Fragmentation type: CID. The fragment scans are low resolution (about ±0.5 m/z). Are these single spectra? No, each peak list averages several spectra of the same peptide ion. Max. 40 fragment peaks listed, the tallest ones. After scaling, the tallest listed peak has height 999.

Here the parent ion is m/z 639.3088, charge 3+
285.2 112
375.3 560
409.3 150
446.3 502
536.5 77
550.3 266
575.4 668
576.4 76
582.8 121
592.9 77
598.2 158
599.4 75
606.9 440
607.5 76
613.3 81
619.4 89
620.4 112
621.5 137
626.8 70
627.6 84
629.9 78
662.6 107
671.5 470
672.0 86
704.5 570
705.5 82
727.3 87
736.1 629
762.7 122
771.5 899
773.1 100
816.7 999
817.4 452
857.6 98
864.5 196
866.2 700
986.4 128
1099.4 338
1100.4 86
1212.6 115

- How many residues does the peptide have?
  17 residues long.

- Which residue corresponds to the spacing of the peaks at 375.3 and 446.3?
  The gap equals 71.0 and corresponds to alanine (A), which has a residue mass of 71.0.

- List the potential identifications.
  NAVSFGHSWILEEAPCR [high]

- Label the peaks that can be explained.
  375.3  y3
446.3  y4
575.4  y5
704.5  y6
817.4  y7
409.3  y7++
773.1  y13++
816.7  y14++
866.2  y15++
285.2  b3
986.4  b9
1099.4  b10
1212.6  b11
606.9  b11++
736.1  b13++
771.5  b14++
762.7  b14-H2O++
598.2  b11-H2O++ or b11-NH3++
662.6  b12-H2O++ or y11-NH3++
727.3  b13-H2O++ or b13-NH3++
705.5  y6 M+1
1100.4  b10 M+1